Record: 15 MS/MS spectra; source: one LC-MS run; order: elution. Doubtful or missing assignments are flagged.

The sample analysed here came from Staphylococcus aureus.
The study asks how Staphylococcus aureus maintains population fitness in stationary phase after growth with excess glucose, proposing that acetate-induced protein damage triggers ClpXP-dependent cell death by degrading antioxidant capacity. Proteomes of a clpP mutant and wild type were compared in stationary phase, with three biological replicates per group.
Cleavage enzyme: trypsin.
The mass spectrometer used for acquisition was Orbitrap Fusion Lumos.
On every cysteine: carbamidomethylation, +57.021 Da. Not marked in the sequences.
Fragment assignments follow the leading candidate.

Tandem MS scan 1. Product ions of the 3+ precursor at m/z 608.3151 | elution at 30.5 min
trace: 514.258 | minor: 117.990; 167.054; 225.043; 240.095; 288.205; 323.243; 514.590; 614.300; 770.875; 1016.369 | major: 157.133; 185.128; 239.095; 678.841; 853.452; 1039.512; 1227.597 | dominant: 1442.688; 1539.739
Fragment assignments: 288.205 -> y2, 853.452 -> y7, 1039.512 -> y9, 1227.597 -> y11, 614.300 -> y11(2+), 1442.688 -> y14, 1539.739 -> y15, 185.128 -> b2, 157.133 -> a2
Best candidate: ALVPSGASTGEHEAVELR
Confidence in the match: 90%

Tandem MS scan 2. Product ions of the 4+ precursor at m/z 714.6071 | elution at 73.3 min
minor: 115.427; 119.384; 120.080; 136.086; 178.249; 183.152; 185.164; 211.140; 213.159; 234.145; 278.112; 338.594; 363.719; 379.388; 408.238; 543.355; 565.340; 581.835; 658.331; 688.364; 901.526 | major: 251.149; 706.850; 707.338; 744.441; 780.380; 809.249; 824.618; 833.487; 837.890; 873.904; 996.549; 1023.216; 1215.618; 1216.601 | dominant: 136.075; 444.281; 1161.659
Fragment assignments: 234.145 -> y2, 444.281 -> y4, 543.355 -> y5, 706.850 -> y13(2+), 780.380 -> y14(2+), 837.890 -> y15(2+), 251.149 -> b2, 833.487 -> b8, 996.549 -> b9, 744.441 -> b7-18, 408.238 -> b8-18(2+), 185.164 -> LV-28 internal, 213.159 -> LV internal, 278.112 -> YN internal, 120.080 -> imm F, 136.075 -> imm Y
Best candidate: LHPLVTTAYNADFDGDQM(ox)AVHVPLSK
Confidence in the match: 90%

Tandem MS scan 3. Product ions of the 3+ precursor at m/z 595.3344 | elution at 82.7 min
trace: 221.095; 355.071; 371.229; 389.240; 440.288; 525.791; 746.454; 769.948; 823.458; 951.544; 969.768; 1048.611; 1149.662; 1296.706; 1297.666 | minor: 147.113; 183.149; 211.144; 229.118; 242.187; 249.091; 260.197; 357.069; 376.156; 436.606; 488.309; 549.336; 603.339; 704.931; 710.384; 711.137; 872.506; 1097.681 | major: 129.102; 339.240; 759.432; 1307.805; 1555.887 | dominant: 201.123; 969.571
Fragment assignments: 147.113 -> y1, 260.197 -> y2, 389.240 -> y3, 488.309 -> y4, 603.339 -> y5, 759.432 -> y7, 872.506 -> y8, 969.571 -> y9, 1097.681 -> y10, 549.336 -> y10(2+), 1307.805 -> y12, 704.931 -> y13(2+), 1555.887 -> y14, 229.118 -> b2, 376.156 -> b3, 1296.706 -> b12, 129.102 -> y1-18, 242.187 -> y2-18, 371.229 -> y3-18, 951.544 -> y9-18, 769.948 -> y14-17(2+), 201.123 -> a2, 183.149 -> PL-28 internal, 211.144 -> PL internal, 221.095 -> M(ox)T-28 internal, 249.091 -> M(ox)T internal, 339.240 -> PLK internal, 440.288 -> TPLK internal
Best candidate: DIM(ox)TPLKPIGVDVEIK
Confidence in the match: 99%

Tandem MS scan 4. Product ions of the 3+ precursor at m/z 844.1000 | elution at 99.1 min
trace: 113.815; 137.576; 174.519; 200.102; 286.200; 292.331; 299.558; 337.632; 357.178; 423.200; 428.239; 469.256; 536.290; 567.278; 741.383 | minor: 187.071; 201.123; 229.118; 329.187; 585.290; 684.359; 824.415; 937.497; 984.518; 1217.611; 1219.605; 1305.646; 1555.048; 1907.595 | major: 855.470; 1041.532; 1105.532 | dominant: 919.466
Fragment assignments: 423.200 -> y3, 536.290 -> y4, 919.466 -> y8, 1105.532 -> y10, 1305.646 -> y12, 229.118 -> b2, 585.290 -> b6, 684.359 -> b7, 741.383 -> b8, 855.470 -> y8-64, 984.518 -> y9-64, 1041.532 -> y10-64, 567.278 -> b6-18, 824.415 -> b9-18, 937.497 -> b10-18, 201.123 -> a2, 187.071 -> GE internal, 200.102 -> AQ internal, 357.178 -> VGEA internal
Best candidate: VEVGEAVGTIAAQSIGEPGTQLTM(ox)R
Confidence in the match: 90%

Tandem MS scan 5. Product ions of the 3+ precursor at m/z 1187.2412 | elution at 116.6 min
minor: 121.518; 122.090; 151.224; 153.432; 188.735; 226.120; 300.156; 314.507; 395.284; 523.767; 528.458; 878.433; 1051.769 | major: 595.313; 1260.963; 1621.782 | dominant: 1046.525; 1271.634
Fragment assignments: 595.313 -> y4, 878.433 -> y7, 1046.525 -> y9, 523.767 -> y9(2+), 1271.634 -> y11, 300.156 -> b3, 1621.782 -> y29-18(2+), 226.120 -> PQ internal
Best candidate: DALVEALASEHLQGYAGDVWYPQPAPADHPWR
Confidence in the match: 60%

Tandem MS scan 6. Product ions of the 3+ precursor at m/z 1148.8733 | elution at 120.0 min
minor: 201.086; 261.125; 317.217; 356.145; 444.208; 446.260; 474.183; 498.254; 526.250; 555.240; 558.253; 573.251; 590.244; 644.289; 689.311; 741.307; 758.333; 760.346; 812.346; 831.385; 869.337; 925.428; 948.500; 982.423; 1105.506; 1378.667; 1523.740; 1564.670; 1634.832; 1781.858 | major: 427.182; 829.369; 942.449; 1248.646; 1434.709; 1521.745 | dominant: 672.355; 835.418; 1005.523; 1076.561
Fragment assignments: 317.217 -> y3, 446.260 -> y4, 672.355 -> y6, 835.418 -> y7, 948.500 -> y8, 1005.523 -> y9, 1076.561 -> y10, 1248.646 -> y12, 1434.709 -> y14, 1521.745 -> y15, 1634.832 -> y16, 1781.858 -> y17, 201.086 -> b2, 474.183 -> b5, 573.251 -> b6, 644.289 -> b7, 758.333 -> b8, 829.369 -> b9, 942.449 -> b10, 1105.506 -> b11, 1564.670 -> b16, 555.240 -> b6-18, 741.307 -> b8-17, 812.346 -> b9-17, 925.428 -> b10-17, 261.125 -> M(ox)L internal, 356.145 -> PEE internal, 427.182 -> PEEA internal, 526.250 -> PEEAV internal
Best candidate: AEASDVANAIYDGTDAVM(ox)LSGETAAGLYPEEAVK
Confidence in the match: 99%

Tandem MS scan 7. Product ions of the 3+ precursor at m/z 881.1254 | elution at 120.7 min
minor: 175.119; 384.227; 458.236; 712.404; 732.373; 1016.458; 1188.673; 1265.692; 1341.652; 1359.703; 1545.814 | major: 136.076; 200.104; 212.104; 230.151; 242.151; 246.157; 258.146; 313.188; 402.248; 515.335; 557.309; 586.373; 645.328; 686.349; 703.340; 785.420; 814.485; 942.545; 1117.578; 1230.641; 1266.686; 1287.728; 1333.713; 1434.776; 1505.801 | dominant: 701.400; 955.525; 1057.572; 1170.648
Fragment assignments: 175.119 -> y1, 246.157 -> y2, 458.236 -> y4, 557.309 -> y5, 686.349 -> y6, 785.420 -> y7, 955.525 -> y9, 1265.692 -> y12, 200.104 -> b3, 313.188 -> b4, 384.227 -> b5, 732.373 -> b8, 242.151 -> GAL internal, 645.328 -> PFATID internal, 136.076 -> imm Y
Best candidate: AGALAANYPFATIDPNVGIVEVPDAR
Confidence in the match: 90%

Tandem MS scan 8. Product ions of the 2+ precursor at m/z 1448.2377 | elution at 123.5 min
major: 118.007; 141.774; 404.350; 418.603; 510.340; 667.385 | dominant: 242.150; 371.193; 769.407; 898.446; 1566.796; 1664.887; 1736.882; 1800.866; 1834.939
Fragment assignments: 510.340 -> y4, 242.150 -> b2, 371.193 -> b3, 769.407 -> b7, 898.446 -> b8
Best candidate: IQEVEGLEVVAVNDLTDDDM(ox)LAHLLK
Confidence in the match: 60%

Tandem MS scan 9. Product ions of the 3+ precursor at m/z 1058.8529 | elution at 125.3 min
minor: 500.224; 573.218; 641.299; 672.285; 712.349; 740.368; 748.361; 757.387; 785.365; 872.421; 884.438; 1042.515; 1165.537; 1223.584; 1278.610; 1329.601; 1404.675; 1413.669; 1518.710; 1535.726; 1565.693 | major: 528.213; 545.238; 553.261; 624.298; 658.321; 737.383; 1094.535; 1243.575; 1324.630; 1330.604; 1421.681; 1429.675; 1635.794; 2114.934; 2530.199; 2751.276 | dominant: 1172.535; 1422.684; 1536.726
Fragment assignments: 553.261 -> y4, 624.298 -> y5, 737.383 -> y6, 1094.535 -> y9, 1223.584 -> y10, 1324.630 -> y11, 1421.681 -> y12, 1535.726 -> y13, 545.238 -> b5, 658.321 -> b6, 757.387 -> b7, 872.421 -> b8, 1042.515 -> b10, 1518.710 -> y13-17, 528.213 -> b5-17, 641.299 -> b6-17, 740.368 -> b7-17
Best candidate: QGDMIIVDGLNGDVIVNPTEDELIAYQDK
Confidence in the match: 90%

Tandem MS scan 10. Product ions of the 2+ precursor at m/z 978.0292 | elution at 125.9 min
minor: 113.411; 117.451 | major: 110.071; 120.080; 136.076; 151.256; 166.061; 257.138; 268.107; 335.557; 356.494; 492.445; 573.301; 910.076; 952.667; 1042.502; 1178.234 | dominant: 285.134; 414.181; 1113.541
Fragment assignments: 285.134 -> b2, 414.181 -> b3, 1042.502 -> b9, 1113.541 -> b10, 257.138 -> a2, 110.071 -> imm H, 120.080 -> imm F
Best candidate: FHETLEDGLAILNELIK
Confidence in the match: 90%

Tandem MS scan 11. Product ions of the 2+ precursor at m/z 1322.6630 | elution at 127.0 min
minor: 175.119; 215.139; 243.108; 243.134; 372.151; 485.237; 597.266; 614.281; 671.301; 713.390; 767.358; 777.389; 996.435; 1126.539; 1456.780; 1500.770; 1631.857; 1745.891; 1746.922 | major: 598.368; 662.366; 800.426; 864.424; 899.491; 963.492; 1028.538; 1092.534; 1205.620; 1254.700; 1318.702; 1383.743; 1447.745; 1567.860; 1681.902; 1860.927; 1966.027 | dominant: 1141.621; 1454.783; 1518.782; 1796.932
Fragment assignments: 175.119 -> y1, 662.366 -> y6, 777.389 -> y7, 864.424 -> y8, 963.492 -> y9, 1092.534 -> y10, 1205.620 -> y11, 1318.702 -> y12, 1447.745 -> y13, 1518.782 -> y14, 1631.857 -> y15, 1860.927 -> y17, 243.134 -> b2, 485.237 -> b4, 614.281 -> b5, 671.301 -> b6, 1126.539 -> b10, 598.368 -> y6-64, 713.390 -> y7-64, 800.426 -> y8-64, 899.491 -> y9-64, 1028.538 -> y10-64, 1141.621 -> y11-64, 1254.700 -> y12-64, 1383.743 -> y13-64, 1454.783 -> y14-64, 1500.770 -> y14-18, 1567.860 -> y15-64, 1681.902 -> y16-64, 1796.932 -> y17-64, 767.358 -> b7-17, 996.435 -> b9-17, 215.139 -> a2, 243.108 -> NQ internal, 372.151 -> ENQ internal
Best candidate: IENQEGIDNIAEILEVSDGLM(ox)VAR
Confidence in the match: 99%

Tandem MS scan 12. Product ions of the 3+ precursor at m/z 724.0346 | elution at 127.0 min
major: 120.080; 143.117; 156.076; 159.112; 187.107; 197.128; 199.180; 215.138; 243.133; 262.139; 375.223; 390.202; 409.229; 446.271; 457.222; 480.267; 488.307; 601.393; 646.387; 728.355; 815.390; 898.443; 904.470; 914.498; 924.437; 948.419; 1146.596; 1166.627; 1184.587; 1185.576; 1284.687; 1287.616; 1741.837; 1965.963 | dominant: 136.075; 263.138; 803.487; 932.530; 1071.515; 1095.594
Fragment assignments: 446.271 -> y4, 646.387 -> y6, 904.470 -> y8, 1146.596 -> y10, 187.107 -> b2, 1965.963 -> y17-18, 159.112 -> a2
Best candidate: SVEIESIEHELEESIASLR
Confidence in the match: 90%

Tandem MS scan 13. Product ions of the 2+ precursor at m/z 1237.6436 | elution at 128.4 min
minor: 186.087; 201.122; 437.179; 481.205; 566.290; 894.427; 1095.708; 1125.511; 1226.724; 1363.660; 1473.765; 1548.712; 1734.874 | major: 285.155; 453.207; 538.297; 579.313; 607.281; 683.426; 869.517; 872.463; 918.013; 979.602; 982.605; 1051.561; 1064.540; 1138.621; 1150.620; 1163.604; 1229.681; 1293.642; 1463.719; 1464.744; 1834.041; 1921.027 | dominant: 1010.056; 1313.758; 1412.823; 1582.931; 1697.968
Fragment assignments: 579.313 -> y5, 1293.642 -> y12, 186.087 -> b2, 285.155 -> b3, 453.207 -> b5-17, 566.290 -> b6-17
Best candidate: QGVQGISDLIAVSGEVNLDFADVK
Confidence in the match: 60%

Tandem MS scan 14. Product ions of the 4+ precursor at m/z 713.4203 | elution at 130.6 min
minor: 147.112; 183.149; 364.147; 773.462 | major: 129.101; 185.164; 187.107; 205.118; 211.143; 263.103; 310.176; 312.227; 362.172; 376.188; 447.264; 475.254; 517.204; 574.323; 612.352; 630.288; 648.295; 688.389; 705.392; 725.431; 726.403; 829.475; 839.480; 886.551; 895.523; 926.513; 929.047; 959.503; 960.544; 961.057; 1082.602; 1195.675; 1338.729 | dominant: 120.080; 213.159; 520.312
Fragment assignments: 147.112 -> y1, 310.176 -> y2, 520.312 -> y4, 705.392 -> y6, 929.047 -> y18(2+), 612.352 -> b7, 725.431 -> b8, 895.523 -> b10, 960.544 -> b21(2+), 129.101 -> y1-18
Best candidate: GKLGANAILGVSIAVARAAADLLGQPLYK
Confidence in the match: 90%

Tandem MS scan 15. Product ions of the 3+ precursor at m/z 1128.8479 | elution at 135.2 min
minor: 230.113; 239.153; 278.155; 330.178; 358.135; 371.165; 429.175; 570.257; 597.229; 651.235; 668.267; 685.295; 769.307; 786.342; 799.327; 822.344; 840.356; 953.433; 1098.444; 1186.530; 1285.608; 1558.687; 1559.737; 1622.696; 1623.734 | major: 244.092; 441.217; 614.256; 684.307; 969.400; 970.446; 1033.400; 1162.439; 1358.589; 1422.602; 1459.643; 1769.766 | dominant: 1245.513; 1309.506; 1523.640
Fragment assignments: 278.155 -> y2, 441.217 -> y3, 570.257 -> y4, 684.307 -> y5, 799.327 -> y6, 1033.400 -> y8, 1162.439 -> y9, 1309.506 -> y10, 1422.602 -> y11, 1523.640 -> y12, 1622.696 -> y13, 1769.766 -> y14, 244.092 -> b2, 358.135 -> b3, 429.175 -> b4, 614.256 -> b6, 685.295 -> b7, 786.342 -> b8, 970.446 -> b10, 1186.530 -> b12, 1285.608 -> b13, 969.400 -> y8-64, 1098.444 -> y9-64, 1245.513 -> y10-64, 1358.589 -> y11-64, 1459.643 -> y12-64, 597.229 -> b6-17, 668.267 -> b7-17, 769.307 -> b8-17, 840.356 -> b9-17, 953.433 -> b10-17, 230.113 -> TQ internal, 371.165 -> NANA internal
Best candidate: NENANAATALTDVTTQFVTIFESM(ox)DNEYMK
Confidence in the match: 99%